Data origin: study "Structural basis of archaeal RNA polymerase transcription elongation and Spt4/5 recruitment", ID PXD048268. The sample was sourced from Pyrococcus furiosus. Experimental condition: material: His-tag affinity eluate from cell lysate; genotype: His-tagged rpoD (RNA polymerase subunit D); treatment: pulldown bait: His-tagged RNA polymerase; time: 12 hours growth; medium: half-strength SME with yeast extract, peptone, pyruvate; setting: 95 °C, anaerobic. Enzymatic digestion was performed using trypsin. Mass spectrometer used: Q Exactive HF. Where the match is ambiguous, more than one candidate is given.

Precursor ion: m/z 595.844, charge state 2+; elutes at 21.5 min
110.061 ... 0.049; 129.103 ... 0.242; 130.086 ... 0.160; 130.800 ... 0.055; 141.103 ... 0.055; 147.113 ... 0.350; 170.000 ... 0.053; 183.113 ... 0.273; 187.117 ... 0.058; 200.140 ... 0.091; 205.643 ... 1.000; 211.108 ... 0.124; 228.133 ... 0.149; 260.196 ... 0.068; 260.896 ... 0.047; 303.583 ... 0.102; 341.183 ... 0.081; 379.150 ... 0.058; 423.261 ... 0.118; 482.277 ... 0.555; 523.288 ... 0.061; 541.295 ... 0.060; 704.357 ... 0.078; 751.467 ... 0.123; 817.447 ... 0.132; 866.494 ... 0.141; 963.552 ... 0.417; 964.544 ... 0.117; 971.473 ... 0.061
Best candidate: INPDKTVYIK, very strong, 99%
Mods: none | Calculated mass: 1189.6707 Da | Backbone bonds with an ion: 6 of 9 | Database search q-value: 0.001 | Order taken from the database: I1-N2, K5-V7
Peak assignments:
110.061 ... 0.049 [n/a]; 129.103 ... 0.242 [y1-H2O+]; 130.086 ... 0.160 [y1-NH3+]; 130.800 ... 0.055 [n/a]; 141.103 ... 0.055 [n/a]; 147.113 ... 0.350 [y1+]; 170.000 ... 0.053 [n/a]; 183.113 ... 0.273 [n/a]; 187.117 ... 0.058 [n/a]; 200.140 ... 0.091 [a2+]; 205.643 ... 1.000 [n/a]; 211.108 ... 0.124 [b2-NH3+]; 228.133 ... 0.149 [b2+]; 260.196 ... 0.068 [y2+]; 260.896 ... 0.047 [n/a]; 303.583 ... 0.102 [n/a]; 341.183 ... 0.081 [internal PDK]; 379.150 ... 0.058 [n/a]; 423.261 ... 0.118 [y3+]; 482.277 ... 0.555 [y8++]; 523.288 ... 0.061 [n/a]; 541.295 ... 0.060 [internal PDKTV]; 704.357 ... 0.078 [internal PDKTVY]; 751.467 ... 0.123 [y6+]; 817.447 ... 0.132 [n/a]; 866.494 ... 0.141 [y7+]; 963.552 ... 0.417 [y8+]; 964.544 ... 0.117 [n/a]; 971.473 ... 0.061 [n/a]